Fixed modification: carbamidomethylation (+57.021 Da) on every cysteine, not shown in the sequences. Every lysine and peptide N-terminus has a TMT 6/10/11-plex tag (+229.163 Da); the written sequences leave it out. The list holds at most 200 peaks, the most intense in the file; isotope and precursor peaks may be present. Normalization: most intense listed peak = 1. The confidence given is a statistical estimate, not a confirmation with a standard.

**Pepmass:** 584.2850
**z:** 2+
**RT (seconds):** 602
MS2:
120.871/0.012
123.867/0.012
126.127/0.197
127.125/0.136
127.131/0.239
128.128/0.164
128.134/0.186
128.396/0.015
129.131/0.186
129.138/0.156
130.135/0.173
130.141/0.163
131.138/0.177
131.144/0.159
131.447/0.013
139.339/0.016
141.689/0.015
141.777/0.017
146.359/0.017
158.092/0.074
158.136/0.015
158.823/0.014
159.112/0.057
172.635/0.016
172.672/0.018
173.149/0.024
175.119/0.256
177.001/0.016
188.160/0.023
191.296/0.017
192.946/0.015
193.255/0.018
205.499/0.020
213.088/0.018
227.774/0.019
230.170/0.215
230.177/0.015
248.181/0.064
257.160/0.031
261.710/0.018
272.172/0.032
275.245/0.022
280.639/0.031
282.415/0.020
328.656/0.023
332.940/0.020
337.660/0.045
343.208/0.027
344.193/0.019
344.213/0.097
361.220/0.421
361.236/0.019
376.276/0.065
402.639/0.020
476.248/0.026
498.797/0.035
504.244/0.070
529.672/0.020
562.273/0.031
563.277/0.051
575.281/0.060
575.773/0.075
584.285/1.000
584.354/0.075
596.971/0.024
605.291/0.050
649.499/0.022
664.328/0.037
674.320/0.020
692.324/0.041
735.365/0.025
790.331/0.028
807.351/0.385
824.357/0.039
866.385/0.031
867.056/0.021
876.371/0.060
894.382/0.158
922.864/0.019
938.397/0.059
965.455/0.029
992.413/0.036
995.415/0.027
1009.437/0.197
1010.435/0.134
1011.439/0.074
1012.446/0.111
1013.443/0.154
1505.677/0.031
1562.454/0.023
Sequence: NCTSDSVR, probability 0.99
Elemental formula: C42[13C]4H79N14[15N]O18S
Monoisotopic mass: 1166.5553 Da
Precursor error: +0.1 ppm
Intensity explained: 73%
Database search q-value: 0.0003
Order not shown by the fragments: none
Matched peaks: 126.127: tag reporter, 127.125: tag reporter, 127.131: tag reporter, 128.128: tag reporter, 128.134: tag reporter, 129.131: tag reporter, 129.138: tag reporter, 130.135: tag reporter, 130.141: tag reporter, 131.138: tag reporter, 131.144: tag reporter, 158.092: y(1)-NH3, 175.119: y(1), 230.170: tag ion, 257.160: y(2)-NH3, 343.208: y(3)-H2O, 344.193: y(3)-NH3, 344.213: b(1), 361.220: y(3), 476.248: y(4), 504.244: b(2), 563.277: y(5), 575.281: precursor-H2O²⁺, 575.773: precursor-NH3²⁺, 584.285: precursor²⁺, 605.291: b(3), 664.328: y(6), 674.320: b(4)-H2O, 692.324: b(4), 790.331: b(5)-NH3, 807.351: b(5), 824.357: y(7), 866.385: a(6), 876.371: b(6)-H2O, 894.382: b(6)

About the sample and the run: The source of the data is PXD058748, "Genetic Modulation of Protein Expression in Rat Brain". Derived from Rattus norvegicus. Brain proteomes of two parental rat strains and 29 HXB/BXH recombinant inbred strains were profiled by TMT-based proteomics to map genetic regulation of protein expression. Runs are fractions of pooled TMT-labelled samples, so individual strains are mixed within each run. Digested with trypsin. Instrument: Orbitrap Fusion; fragmentation: HCD.